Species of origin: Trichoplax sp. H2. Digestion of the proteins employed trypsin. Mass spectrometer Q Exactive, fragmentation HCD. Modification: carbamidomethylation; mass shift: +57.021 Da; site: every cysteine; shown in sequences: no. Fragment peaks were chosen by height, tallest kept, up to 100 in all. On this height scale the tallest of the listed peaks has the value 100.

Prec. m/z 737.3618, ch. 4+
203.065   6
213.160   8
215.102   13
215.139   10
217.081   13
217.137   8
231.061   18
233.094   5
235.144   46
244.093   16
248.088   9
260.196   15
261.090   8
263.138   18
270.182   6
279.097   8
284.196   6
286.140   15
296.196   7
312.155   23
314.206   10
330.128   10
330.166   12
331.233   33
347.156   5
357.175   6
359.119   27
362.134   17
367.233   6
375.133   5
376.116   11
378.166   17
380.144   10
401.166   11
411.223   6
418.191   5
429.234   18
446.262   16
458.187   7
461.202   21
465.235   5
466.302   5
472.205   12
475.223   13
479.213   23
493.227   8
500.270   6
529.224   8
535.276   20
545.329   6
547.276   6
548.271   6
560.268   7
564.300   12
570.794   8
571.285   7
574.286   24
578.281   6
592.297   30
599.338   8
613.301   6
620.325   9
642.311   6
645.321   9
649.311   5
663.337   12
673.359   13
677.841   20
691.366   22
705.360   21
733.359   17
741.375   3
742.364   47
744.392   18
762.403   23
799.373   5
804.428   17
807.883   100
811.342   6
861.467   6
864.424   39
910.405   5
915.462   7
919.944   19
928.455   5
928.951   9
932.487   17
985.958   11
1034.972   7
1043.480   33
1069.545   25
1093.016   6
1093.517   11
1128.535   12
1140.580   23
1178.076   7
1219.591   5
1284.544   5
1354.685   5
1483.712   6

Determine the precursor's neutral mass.
2945.418 Da, obtained as 4 × (m/z − 1.00728).

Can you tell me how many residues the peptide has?
Length: 26 residues.

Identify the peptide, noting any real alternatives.
VYDTIVAVDDQLMEDVAHQVCVDALK
How sure: 99%
Alternatives: -

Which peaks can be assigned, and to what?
{"807.883": "y14^2+", "742.364": "y13^2+", "235.144": "a2", "864.424": "y15^2+", "1043.480": "y18^2+", "331.233": "y3", "592.297": "b5", "359.119": "internal DDQ", "1069.545": "y9", "574.286": "b5-H2O", "1140.580": "y10", "312.155": "internal DTI-H2O", "762.403": "b7", "479.213": "b4", "691.366": "b6", "461.202": "b4-H2O", "705.360": "y6", "677.841": "y12^2+", "535.276": "y9^2+", "919.944": "y16-NH3^2+", "744.392": "b7-H2O", "231.061": "internal DD", "263.138": "b2", "429.234": "y4-NH3", "378.166": "b3", "733.359": "y13-H2O^2+", "362.134": "internal YDT-H2O", "804.428": "y7", "932.487": "y8", "244.093": "internal DQ", "446.262": "y4", "260.196": "y2", "286.140": "internal AVD", "673.359": "b6-H2O", "215.102": "internal VD", "217.081": "internal DT", "564.300": "a5", "1128.535": "y20^2+", "330.166": "internal DTI", "472.205": "internal DDQL", "1093.517": "y19^2+ isotope", "376.116": "internal MED", "401.166": "internal AVDD", "215.139": "internal TI", "380.144": "internal YDT", "330.128": "internal VDD", "314.206": "y3-NH3", "928.951": "y16^2+ isotope", "620.325": "y11^2+", "570.794": "y10^2+", "261.090": "internal ME", "213.160": "internal IV", "493.227": "internal YDTI", "279.097": "internal YD", "1034.972": "y18-NH3^2+", "458.187": "internal VDDQ", "915.462": "y8-NH3", "1178.076": "y21^2+", "1483.712": "y13", "357.175": "internal DQL", "270.182": "internal VAV", "284.196": "internal IVA", "1093.016": "y19^2+", "861.467": "b8", "545.329": "y5", "203.065": "internal DD-CO", "928.455": "y16^2+", "1354.685": "y12", "233.094": "internal ME-CO", "1219.591": "b11", "799.373": "y14-NH3^2+", "375.133": "internal CVD"}

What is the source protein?
Uncharacterized protein (TRIADDRAFT_63520, B3RLX1, Trichoplax adhaerens), residues 120 to 145; the same sequence is also encoded elsewhere (other genes: 1).

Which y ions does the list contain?
y2, y3, y4, y5, y6, y7, y8, y9, y10, y11, y12, y13, y14, y15, y16, y18, y19, y20 and y21.